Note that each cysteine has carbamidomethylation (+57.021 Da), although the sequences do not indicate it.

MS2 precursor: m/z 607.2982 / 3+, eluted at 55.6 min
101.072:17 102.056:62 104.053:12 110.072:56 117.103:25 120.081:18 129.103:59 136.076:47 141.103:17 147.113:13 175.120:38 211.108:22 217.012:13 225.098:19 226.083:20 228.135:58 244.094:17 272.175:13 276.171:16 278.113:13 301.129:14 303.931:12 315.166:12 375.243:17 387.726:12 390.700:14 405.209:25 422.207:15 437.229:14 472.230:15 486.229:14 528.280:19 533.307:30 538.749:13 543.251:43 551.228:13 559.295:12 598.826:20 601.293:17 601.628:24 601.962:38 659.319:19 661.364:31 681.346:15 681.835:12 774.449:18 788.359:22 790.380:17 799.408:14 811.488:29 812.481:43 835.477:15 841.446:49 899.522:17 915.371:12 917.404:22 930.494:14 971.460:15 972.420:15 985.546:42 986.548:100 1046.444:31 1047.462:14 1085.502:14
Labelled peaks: 101.072 is imm(Q), 102.056 is imm(E), 104.053 is imm(M), 175.120 is y1, 387.726 is y6²⁺, 405.209 is y3, 528.280 is b4, 533.307 is y4, 601.293 is precursor-H2O³⁺, 601.628 is precursor-NH3³⁺, 601.962 is precursor-NH3³⁺ iso1, 659.319 is b5, 661.364 is y5, 774.449 is y6, 788.359 is b6, 917.404 is b7, 1046.444 is b8
Candidate: RIEEMEEELQKTER (confident)
Theoretical neutral mass: 1818.8782 Da
Precursor mass error: -3.0 ppm
Bond coverage: 9 of 13
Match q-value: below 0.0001
Source protein: Transport and Golgi organization protein 1 homolog (Mia3, Q8BI84)
Precursor neutral mass: 1818.873 Da
Residues whose order the peaks leave open: R1-E4, T12-E13

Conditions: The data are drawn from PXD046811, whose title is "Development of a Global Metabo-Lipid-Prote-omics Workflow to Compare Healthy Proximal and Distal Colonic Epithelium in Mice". Sample: Mus musculus. Conditions of this sample: genotype: wild type; health: healthy. Protein digestion was performed with trypsin. The spectra come from Q Exactive HF-X, and fragmentation was by HCD.